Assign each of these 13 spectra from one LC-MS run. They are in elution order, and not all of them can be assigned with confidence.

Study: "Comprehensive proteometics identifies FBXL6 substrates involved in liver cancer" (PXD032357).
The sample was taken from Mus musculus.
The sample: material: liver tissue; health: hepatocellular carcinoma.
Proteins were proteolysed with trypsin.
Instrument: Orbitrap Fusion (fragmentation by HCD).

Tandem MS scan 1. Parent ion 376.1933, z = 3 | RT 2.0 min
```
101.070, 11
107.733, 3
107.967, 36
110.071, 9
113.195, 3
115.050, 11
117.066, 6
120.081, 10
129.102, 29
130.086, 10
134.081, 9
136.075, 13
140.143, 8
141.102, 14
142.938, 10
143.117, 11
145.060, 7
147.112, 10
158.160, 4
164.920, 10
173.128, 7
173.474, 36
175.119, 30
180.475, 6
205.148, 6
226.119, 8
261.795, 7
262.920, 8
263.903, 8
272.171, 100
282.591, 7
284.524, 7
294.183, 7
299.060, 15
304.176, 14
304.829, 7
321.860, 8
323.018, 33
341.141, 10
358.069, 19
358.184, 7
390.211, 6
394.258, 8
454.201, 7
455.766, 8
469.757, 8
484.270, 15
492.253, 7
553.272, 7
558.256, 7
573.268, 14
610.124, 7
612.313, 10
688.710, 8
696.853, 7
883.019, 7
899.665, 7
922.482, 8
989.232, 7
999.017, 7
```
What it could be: unassigned

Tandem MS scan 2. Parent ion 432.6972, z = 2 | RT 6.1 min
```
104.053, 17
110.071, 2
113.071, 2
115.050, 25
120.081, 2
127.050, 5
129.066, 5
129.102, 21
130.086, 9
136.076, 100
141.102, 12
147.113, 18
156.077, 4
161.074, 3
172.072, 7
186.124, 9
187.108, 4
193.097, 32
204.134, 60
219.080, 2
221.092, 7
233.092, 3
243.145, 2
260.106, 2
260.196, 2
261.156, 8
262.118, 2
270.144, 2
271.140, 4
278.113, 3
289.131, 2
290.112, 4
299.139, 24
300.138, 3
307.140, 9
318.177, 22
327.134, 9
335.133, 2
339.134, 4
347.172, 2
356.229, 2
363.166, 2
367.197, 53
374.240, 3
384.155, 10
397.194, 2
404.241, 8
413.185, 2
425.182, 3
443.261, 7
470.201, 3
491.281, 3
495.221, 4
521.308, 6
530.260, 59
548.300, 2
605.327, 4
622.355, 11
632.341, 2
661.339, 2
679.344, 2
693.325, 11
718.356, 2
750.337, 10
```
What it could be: unknown

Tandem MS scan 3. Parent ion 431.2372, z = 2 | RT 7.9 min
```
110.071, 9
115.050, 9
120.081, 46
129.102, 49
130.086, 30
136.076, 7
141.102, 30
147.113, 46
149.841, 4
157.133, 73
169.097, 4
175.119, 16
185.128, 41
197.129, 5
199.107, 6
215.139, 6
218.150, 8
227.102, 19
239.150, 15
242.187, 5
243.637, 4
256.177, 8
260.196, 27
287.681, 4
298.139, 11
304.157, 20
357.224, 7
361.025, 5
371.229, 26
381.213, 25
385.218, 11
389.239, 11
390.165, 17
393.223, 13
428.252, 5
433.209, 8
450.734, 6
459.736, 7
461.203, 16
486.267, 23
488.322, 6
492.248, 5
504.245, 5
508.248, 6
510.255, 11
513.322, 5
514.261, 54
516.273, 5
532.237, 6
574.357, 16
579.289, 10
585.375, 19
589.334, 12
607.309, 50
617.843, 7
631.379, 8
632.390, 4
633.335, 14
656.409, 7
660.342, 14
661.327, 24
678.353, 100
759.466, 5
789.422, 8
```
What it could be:
1. TEGGKEIK (prob. 80%)
Peaks accounted for:
147.11 → y1
260.20 → y2
389.24 → y3
574.36 → y5
287.68 → y5(2+)
631.38 → y6
129.10 → y1-18
130.09 → y1-17
242.19 → y2-18
371.23 → y3-18

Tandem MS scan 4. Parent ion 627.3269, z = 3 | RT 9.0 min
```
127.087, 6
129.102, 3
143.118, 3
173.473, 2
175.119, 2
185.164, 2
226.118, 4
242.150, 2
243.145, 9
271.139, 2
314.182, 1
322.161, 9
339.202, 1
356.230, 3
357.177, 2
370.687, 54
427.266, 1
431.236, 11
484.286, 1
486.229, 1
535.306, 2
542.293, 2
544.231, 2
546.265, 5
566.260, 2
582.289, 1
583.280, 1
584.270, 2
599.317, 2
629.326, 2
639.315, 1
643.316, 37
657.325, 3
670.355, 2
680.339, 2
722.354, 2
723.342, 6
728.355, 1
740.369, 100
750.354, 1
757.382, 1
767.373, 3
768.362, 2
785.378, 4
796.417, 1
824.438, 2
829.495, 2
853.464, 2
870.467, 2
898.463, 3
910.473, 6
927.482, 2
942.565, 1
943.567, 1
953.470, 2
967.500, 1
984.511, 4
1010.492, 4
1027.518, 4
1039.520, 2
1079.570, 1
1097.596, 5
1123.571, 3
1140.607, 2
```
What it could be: none found

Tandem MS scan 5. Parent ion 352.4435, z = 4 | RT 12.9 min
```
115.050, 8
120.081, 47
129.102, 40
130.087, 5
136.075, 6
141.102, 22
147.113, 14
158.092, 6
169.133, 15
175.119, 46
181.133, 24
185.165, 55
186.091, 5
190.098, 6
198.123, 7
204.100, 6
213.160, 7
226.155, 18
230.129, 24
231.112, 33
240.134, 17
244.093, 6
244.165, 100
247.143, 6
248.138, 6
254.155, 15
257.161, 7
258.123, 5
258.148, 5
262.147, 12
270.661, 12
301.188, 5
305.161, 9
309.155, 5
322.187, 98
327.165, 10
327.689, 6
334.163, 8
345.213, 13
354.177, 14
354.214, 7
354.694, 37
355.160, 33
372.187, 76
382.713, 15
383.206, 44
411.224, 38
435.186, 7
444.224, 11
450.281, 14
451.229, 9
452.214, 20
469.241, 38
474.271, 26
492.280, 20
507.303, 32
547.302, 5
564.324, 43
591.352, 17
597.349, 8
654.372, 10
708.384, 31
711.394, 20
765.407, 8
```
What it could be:
1. KENPVQFK(+114.04)FR (prob. 99%)
Monoisotopic mass: 1405.7466 Da
Error: -1.2 ppm
Bond coverage: 6 of 9
Peaks accounted for:
175.12 → y1
322.19 → y2
564.32 → y3
711.39 → y4
372.19 → b3
469.24 → b4
158.09 → y1-17
305.16 → y2-17
547.30 → y3-17
240.13 → b2-18
354.18 → b3-18
355.16 → b3-17
451.23 → b4-18
452.21 → b4-17
120.08 → Imm-F

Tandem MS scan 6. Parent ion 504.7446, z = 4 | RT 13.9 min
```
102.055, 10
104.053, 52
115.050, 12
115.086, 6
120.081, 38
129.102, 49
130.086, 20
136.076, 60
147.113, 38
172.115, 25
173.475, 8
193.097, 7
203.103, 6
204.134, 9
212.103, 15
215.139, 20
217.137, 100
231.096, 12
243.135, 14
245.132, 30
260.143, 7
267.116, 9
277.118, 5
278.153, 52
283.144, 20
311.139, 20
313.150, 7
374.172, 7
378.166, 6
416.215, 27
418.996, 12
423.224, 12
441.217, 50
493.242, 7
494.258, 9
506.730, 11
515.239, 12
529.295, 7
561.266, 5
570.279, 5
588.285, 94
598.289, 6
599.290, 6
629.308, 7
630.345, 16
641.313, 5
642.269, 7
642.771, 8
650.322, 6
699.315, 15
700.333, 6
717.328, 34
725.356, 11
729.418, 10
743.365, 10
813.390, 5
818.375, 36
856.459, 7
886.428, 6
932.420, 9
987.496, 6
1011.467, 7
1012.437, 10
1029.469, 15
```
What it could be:
1. MLEEK(+114.04)KNPNTEFYMK (prob. 50%)
2. MLEEKK(+114.04)NPNTEFYMK (prob. 50%)
The peaks do not settle the modification site.
Peaks accounted for, assuming the first:
147.11 → y1
278.15 → y2
441.22 → y3
588.29 → y4
717.33 → y5
818.38 → y6
932.42 → y7
1029.47 → y8
515.24 → y8(2+)
886.43 → y13(2+)
245.13 → b2
374.17 → b3
987.50 → b7
650.32 → b10(2+)
129.10 → y1-18
130.09 → y1-17
260.14 → y2-18
570.28 → y4-18
699.32 → y5-18
1011.47 → y8-18
1012.44 → y8-17
506.73 → y8-17(2+)
813.39 → y12-17(2+)
641.31 → b10-18(2+)
217.14 → a2
203.10 → TE-28 internal
212.10 → NP internal
215.14 → LE-28 internal
231.10 → TE internal
243.14 → LE internal
277.12 → EF internal
283.14 → FY-28 internal
311.14 → FY internal
313.15 → PNT internal
378.17 → TEF internal
102.06 → Imm-E
104.05 → Imm-M
120.08 → Imm-F
136.08 → Imm-Y

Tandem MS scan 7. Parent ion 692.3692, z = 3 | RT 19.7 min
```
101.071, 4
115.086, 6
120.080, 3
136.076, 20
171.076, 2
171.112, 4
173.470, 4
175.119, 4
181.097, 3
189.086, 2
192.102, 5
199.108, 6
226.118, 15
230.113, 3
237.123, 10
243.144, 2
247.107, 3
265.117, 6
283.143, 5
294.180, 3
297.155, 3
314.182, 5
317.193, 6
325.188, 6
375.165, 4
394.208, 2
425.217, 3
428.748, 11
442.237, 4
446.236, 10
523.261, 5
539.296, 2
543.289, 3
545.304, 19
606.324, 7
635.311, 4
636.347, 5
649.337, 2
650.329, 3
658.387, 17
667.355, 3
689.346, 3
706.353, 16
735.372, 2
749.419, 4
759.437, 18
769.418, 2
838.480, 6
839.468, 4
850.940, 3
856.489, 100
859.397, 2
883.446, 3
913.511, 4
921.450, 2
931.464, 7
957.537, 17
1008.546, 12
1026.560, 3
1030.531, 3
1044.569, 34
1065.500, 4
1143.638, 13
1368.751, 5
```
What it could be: no confident match

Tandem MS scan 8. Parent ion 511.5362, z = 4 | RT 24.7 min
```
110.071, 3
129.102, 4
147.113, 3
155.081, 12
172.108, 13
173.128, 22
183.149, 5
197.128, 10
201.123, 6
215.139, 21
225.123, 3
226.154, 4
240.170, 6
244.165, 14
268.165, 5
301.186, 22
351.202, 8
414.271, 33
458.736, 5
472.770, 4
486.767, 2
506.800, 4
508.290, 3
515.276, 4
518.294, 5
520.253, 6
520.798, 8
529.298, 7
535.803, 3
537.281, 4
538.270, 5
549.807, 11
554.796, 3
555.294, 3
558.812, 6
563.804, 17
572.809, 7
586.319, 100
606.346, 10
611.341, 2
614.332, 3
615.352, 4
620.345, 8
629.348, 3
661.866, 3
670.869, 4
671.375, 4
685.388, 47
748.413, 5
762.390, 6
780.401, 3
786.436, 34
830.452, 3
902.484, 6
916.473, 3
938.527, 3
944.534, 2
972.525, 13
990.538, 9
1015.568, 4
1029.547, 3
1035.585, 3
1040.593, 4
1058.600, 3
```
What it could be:
1. EIGTHK(+114.04)PLPGITVGDIGPK (prob. 99%)
Monoisotopic mass: 2042.1160 Da
Error: -0.2 ppm
Bond coverage: 11 of 18
Peaks accounted for:
147.11 → y1
244.17 → y2
301.19 → y3
414.27 → y4
529.30 → y5
586.32 → y6
685.39 → y7
786.44 → y8
780.40 → b6
990.54 → b8
572.81 → b10(2+)
629.35 → b11(2+)
129.10 → y1-18
226.15 → y2-18
938.53 → y10-18
1035.59 → y11-18
518.29 → y11-18(2+)
225.12 → b2-18
520.25 → b5-18
762.39 → b6-18
972.53 → b8-18
486.77 → b8-18(2+)
563.80 → b10-18(2+)
620.35 → b11-18(2+)
670.87 → b12-18(2+)
215.14 → a2
155.08 → PG internal
173.13 → TV-28 internal
201.12 → TV internal
268.17 → LPG internal
538.27 → GTHK(+114.04) internal
110.07 → Imm-H
671.38 → b12-18(2+) isotope

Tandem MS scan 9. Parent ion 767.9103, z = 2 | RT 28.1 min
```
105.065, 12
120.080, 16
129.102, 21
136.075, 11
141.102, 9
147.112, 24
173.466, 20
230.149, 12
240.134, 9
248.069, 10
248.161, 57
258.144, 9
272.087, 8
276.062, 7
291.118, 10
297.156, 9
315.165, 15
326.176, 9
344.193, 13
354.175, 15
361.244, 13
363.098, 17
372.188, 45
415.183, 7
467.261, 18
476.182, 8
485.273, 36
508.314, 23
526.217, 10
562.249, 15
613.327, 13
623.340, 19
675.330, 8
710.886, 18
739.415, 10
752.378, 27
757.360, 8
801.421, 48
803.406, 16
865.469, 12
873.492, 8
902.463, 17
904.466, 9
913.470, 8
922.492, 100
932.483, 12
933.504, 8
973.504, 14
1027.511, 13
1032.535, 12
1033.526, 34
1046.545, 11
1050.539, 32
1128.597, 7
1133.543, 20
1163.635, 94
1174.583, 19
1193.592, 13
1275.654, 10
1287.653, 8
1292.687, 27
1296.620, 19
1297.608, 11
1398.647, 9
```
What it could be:
1. LEK(+114.04)EAM(+15.99)KDVITK (prob. 75%)
Peaks accounted for:
147.11 → y1
248.16 → y2
361.24 → y3
1050.54 → y9
1292.69 → y10
485.27 → b3
1174.58 → b9
1287.65 → b10
129.10 → y1-18
230.15 → y2-18
904.47 → y8-17
1032.54 → y9-18
1033.53 → y9-17
1275.65 → y10-17
467.26 → b3-18

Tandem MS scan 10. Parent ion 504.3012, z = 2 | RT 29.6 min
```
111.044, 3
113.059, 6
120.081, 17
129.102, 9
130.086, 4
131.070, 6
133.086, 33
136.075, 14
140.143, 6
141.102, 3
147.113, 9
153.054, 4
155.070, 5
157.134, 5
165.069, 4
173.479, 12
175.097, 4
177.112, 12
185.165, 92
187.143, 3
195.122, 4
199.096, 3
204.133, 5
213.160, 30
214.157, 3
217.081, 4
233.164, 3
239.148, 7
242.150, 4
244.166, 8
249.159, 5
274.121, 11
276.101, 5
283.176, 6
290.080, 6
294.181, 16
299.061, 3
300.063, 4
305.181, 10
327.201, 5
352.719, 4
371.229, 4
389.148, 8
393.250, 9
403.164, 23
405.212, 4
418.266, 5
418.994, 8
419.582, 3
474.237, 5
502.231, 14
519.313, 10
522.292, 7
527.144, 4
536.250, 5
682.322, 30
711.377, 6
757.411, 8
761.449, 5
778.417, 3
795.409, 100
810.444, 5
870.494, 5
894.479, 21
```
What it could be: unidentified

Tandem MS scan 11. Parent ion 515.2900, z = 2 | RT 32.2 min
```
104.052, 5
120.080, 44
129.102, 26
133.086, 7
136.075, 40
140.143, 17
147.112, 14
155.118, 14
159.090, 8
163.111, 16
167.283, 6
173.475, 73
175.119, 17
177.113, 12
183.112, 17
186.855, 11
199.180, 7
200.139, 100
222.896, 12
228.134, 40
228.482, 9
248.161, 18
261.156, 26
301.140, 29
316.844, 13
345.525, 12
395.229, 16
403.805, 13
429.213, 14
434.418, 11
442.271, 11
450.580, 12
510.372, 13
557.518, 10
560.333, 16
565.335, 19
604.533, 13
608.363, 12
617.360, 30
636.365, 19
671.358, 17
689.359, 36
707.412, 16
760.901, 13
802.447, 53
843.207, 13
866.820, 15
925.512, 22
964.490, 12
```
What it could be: no confident match

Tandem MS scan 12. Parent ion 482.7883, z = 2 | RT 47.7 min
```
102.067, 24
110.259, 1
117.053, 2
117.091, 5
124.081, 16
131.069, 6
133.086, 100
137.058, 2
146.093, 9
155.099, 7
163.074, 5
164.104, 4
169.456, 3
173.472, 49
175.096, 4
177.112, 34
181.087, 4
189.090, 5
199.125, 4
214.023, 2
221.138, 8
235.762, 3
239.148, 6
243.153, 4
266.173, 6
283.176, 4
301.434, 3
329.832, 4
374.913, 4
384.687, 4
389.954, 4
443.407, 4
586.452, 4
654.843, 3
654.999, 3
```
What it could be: no reliable match

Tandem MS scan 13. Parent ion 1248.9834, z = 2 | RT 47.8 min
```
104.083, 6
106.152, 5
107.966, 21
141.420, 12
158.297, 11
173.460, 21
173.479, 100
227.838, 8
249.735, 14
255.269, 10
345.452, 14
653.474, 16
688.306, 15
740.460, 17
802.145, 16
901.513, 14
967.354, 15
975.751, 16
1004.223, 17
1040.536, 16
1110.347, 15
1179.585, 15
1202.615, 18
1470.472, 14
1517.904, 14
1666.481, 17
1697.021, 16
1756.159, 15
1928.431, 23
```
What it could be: unidentified